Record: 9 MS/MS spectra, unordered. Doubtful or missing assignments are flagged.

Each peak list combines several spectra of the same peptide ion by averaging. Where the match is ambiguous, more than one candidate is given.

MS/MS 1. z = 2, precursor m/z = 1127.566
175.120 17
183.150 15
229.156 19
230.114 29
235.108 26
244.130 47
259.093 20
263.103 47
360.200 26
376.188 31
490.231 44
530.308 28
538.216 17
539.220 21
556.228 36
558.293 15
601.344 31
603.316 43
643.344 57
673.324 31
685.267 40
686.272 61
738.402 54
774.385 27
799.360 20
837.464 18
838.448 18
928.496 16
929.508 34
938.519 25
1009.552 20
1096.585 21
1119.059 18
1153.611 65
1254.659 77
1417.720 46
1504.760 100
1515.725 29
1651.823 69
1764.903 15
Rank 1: DFLNLFSYTGSATVHAGLGGAR
Confidence: secure
Alternative assignments: nothing close
PTMs: none
Elemental formula: C101H152N28O31
Intensity explained: 56%
Organism: Escherichia coli
Order not fixed by the main ion series: D1-F2, S7-Y8, G17-L18, G19-A21
Identified fragments: 1504.760 is y16, 1254.659 is y14, 1651.823 is y17, 1153.611 is y13, 738.402 is y8, 263.103 is b2, 490.231 is b4, 603.316 is b5, 601.344 is y7, 376.188 is b3, 530.308 is y6, 235.108 is a2, 360.200 is y4, 938.519 is y10, 1096.585 is y12, 1009.552 is y11, 837.464 is y9, 1119.059 is prec-NH3++, 175.120 is y1, 1764.903 is y18

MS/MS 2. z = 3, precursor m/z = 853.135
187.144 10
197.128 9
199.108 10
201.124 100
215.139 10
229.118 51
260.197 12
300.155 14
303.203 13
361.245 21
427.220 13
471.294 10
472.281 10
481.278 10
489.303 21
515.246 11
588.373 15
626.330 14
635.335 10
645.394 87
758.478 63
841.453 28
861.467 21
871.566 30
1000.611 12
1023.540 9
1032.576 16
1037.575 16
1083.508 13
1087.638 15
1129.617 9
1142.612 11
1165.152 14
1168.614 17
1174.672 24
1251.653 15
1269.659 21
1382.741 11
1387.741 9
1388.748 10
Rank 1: DIAN[+0.9840]TGLRPVMTLSSEIIGVQTLK
Confidence: secure
Alternative assignments: nothing close
PTMs: deamidation on N4
Elemental formula: C111H193N29O37S
Intensity explained: 66%
Organism: Escherichia coli
Order not fixed by the main ion series: D1-I2, N4-L13, L23-K24
Identified fragments: 201.124 is a2, 645.394 is y6, 758.478 is y7, 229.118 is b2, 871.566 is y8, 1174.672 is y11, 489.303 is y4, 361.245 is y3, 1087.638 is y10, 588.373 is y5, 300.155 is b3, 1165.152 is y22++, 260.197 is y2, 1000.611 is y9, 471.294 is y4-H2O, 215.139 is internal TL, 472.281 is y4-NH3, 187.144 is internal TL-CO, 197.128 is internal PV, 1129.617 is y21++

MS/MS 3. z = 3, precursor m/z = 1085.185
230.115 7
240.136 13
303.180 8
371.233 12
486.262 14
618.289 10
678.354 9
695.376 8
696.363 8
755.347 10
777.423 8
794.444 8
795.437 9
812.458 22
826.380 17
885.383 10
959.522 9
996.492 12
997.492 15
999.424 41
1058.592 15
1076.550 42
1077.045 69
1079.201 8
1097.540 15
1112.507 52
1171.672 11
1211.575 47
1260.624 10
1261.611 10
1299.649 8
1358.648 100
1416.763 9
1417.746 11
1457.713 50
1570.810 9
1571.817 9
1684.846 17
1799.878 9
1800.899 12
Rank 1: ASVESN[+0.9840]FALRELVGEENFYTGIAHGEQER
Confidence: favoured
Alternative assignments: ASVESNFALRELVGEEN[+0.9840]FYTGIAHGEQER, outside chance
The peaks do not settle the modification site.
Organism: Escherichia coli
Identified fragments for the first candidate: 1076.550 is b10, 826.380 is y7, 1097.540 is y10, 997.492 is b18++, 240.136 is b3-H2O, 996.492 is y9, 1417.746 is b13, 1260.624 is y11, 755.347 is y6, 1261.611 is y11 13C, 618.289 is y5, 1079.201 is prec-H2O+++

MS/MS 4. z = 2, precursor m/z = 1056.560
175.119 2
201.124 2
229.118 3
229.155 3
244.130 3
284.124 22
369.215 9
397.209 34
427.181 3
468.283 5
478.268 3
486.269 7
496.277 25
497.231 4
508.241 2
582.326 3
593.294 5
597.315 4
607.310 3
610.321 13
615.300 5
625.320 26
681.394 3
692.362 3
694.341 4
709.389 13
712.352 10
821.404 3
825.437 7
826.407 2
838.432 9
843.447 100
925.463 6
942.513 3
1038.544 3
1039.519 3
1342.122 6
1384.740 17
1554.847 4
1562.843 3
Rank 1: DIDTIGIPIHWGYEGVAKK
Confidence: probable
Alternative assignments: nothing close
PTMs: none
Elemental formula: C98H150N24O28
Intensity explained: 11%
Organism: Escherichia coli
Order not fixed by the main ion series: D1-I2, D3-I5, I9-K19
Identified fragments: 1384.740 is y12, 825.437 is b8, 615.300 is b6, 1554.847 is y14, 229.118 is b2, 942.513 is y17++, 427.181 is b4-H2O, 201.124 is a2

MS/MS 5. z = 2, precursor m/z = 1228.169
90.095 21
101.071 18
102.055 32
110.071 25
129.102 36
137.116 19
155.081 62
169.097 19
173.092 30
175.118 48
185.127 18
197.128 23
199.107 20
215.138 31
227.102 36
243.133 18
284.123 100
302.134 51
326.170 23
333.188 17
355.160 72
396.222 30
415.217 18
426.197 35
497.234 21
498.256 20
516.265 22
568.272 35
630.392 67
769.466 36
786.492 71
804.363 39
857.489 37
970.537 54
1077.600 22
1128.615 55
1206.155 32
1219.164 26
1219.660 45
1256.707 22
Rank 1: ATELTPEQAAAVKPFDRVVVTGR
Confidence: probable
Alternative assignments: nothing close
PTMs: none
Elemental formula: C108H179N31O34
Intensity explained: 81%
Organism: Escherichia coli
Order not fixed by the main ion series: A1-T2, P6-E7, Q8-D16, T21-G22
Identified fragments: 284.123 is b3-H2O, 355.160 is internal PEQ, 786.492 is y7, 630.392 is y6, 155.081 is b2-H2O, 1128.615 is y10-NH3, 970.537 is y18++, 302.134 is b3, 175.118 is y1, 1219.660 is prec-NH3++, 857.489 is y16++, 227.102 is internal PE, 769.466 is y7-NH3, 426.197 is internal PEQA, 568.272 is internal PEQAAA, 102.055 is Imm-E, 215.138 is internal LT, 173.092 is b2, 1219.164 is prec-H2O++, 197.128 is internal LT-H2O, 516.265 is b5, 1077.600 is y20++, 1256.707 is y11-NH3, 497.234 is internal PEQAA, 199.107 is internal TP, 498.256 is b5-H2O, 243.133 is internal EL, 415.217 is b4, 101.071 is Imm-Q, 333.188 is y3

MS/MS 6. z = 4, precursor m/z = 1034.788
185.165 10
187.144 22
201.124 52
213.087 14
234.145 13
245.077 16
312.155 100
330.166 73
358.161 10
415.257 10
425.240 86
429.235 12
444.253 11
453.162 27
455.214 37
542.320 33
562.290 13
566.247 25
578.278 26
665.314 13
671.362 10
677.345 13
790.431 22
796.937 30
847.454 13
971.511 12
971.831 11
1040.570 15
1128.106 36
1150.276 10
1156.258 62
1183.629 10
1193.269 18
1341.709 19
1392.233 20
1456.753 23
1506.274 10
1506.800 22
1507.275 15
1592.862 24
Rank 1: DITLVEPDELVETGELQPDHIVTPGAVIDHIIVSQESK
Confidence: probable
Alternative assignments: nothing close
PTMs: none
Elemental formula: C182H295N45O64
Intensity explained: 72%
Organism: Escherichia coli
Order not fixed by the main ion series: D1-T3, L4-V5, P7-V11, G14-Q17, P18-V22, P24-D29, H30-I31, S34-E36, S37-K38
Identified fragments: 312.155 is b3-H2O, 425.240 is b4-H2O, 330.166 is b3, 201.124 is a2, 455.214 is internal PDEL, 1128.106 is y21++, 542.320 is b5, 796.937 is y15++, 578.278 is y5, 1592.862 is y15, 1456.753 is y27++, 790.431 is y7, 1392.233 is y26++, 1341.709 is y25++, 245.077 is internal DE, 1040.570 is y9, 213.087 is internal PD, 677.345 is y6, 234.145 is y2, 847.454 is y16++, 971.511 is y27+++, 971.831 is y27+++ 13C, 358.161 is internal DEL, 1183.629 is y22-NH3++, 671.362 is b6

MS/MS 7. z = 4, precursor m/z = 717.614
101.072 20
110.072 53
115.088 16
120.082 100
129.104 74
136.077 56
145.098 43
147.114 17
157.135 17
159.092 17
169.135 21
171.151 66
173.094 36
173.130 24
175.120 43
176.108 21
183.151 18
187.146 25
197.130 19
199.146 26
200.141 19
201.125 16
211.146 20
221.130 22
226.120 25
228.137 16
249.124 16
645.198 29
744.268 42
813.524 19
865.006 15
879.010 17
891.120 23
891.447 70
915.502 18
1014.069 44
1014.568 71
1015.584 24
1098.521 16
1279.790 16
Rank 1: ATLTGAAKTALGNDYHALFSFDDALAGR
Confidence: uncertain
Alternative assignments: nothing close
Identified fragments: 120.082 is Imm-F, 136.077 is Imm-Y, 110.072 is Imm-H, 145.098 is a2, 175.120 is y1, 173.094 is b2, 1098.521 is y10

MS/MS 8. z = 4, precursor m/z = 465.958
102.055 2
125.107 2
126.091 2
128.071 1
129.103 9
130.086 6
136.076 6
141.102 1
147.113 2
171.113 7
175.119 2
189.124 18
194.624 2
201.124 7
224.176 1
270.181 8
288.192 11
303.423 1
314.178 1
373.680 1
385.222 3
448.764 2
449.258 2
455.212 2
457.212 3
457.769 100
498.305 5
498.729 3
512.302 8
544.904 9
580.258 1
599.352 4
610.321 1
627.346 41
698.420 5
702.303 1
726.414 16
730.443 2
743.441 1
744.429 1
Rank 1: DLSRDDYSYNEDGRR
Confidence: probable
Alternative assignments: nothing close
PTMs: none
Elemental formula: C75H113N25O31
Intensity explained: 14%
Organism: Escherichia coli
Order not fixed by the main ion series: D1-L2, S3-D6, N10-D12, G13-R14
Identified fragments: 544.904 is y13+++, 201.124 is a2, 130.086 is y3+++, 136.076 is Imm-Y, 498.729 is y8++, 194.624 is y3++, 102.055 is Imm-E, 455.212 is y7++, 175.119 is y1, 702.303 is b6, 373.680 is y6++, 580.258 is y9++

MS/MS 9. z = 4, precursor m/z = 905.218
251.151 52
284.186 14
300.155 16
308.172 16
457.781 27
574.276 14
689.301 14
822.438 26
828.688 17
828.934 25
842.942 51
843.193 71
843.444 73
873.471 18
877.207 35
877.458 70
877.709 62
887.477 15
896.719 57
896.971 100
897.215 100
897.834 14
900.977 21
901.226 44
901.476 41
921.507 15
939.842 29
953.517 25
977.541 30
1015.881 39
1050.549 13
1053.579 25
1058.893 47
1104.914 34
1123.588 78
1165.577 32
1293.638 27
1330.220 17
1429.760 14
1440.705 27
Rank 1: AQNFEAVAQYQFDFGLRPSLAYLQSKGKN[+0.9840]LGR
Confidence: uncertain
Alternative assignments: nothing close
Identified fragments: 843.444 is y8-NH3, 901.226 is prec-NH3++++ 13C, 901.476 is prec-NH3++++ 13C2, 1053.579 is y19++, 953.517 is y25+++, 900.977 is prec-NH3++++, 1330.220 is y23++, 1429.760 is y25++

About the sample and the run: The specimen is from Escherichia coli. Fragmentation method: HCD.